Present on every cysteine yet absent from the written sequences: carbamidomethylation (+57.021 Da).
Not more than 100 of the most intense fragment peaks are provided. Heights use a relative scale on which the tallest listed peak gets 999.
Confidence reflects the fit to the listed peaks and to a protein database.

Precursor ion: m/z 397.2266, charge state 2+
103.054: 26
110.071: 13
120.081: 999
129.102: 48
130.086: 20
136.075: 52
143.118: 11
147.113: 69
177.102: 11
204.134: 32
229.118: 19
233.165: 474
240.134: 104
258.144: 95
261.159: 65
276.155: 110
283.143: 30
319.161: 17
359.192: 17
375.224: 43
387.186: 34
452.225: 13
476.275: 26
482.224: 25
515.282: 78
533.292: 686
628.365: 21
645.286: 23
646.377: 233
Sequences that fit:
1) FLGTVEK | confident
Modifications: none; Formula: C37H60N8O11; Cleavages seen: 6 of 6; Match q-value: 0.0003; From protein: Cold shock domain-containing protein E1 (CSDE1, O75534); Location: 428-434
Ion assignments: 147.113 -> y(1)+ | 276.155 -> y(2)+ | 375.224 -> y(3)+ | 476.275 -> y(4)+ | 533.292 -> y(5)+ | 646.377 -> y(6)+ | 261.159 -> b(2)+ | 129.102 -> y(1)-H2O+ | 130.086 -> y(1)-NH3+ | 258.144 -> y(2)-H2O+ | 515.282 -> y(5)-H2O+ | 628.365 -> y(6)-H2O+ | 233.165 -> a(2)+ | 229.118 -> internal-VE | 387.186 -> internal-GTVE | 120.081 -> Imm-F

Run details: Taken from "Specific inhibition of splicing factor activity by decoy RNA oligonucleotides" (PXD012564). Sample species: Homo sapiens. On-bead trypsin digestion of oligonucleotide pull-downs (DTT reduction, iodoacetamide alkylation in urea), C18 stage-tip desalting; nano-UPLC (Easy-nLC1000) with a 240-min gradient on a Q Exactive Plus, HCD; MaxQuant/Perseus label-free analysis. Recorded for this sample: strain: HEK293; material: nuclear extract; extract: biotinylated RNA oligonucleotide pull-down. Digestion was done with trypsin. The software merged each recognised isotope cluster into one peak at charge 1.